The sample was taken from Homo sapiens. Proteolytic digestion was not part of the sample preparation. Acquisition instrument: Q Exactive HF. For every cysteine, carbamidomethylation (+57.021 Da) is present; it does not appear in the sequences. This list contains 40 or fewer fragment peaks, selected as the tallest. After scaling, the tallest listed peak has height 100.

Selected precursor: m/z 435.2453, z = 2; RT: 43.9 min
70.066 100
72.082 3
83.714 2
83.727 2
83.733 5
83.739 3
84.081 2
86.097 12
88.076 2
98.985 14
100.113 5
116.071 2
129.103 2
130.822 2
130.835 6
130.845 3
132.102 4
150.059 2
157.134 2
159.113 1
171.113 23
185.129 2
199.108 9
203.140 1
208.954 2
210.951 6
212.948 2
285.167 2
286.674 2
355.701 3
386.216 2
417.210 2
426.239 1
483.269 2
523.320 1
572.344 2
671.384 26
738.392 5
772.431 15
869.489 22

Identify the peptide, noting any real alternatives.
PTGARPSAL (confident)

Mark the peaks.
70.066 immonium P, 86.097 immonium L/I, 132.102 y1+, 171.113 a2+, 185.129 y2-H2O+, 199.108 b2+, 203.140 y2+, 285.167 int(GAR), 386.216 int(TGAR), 426.239 precursor-H2O++, 483.269 b5+, 671.384 y7+, 738.392 b8+, 772.431 y8+, 869.489 precursor+

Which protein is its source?
WD repeat-containing protein 46 (WDR46, O15213), residues 597 to 605.

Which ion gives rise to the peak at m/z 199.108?
Peak m/z 199.108 -> b2+: the first 2 residues (PT), charge 1+.

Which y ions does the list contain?
y1, y2, y7 and y8.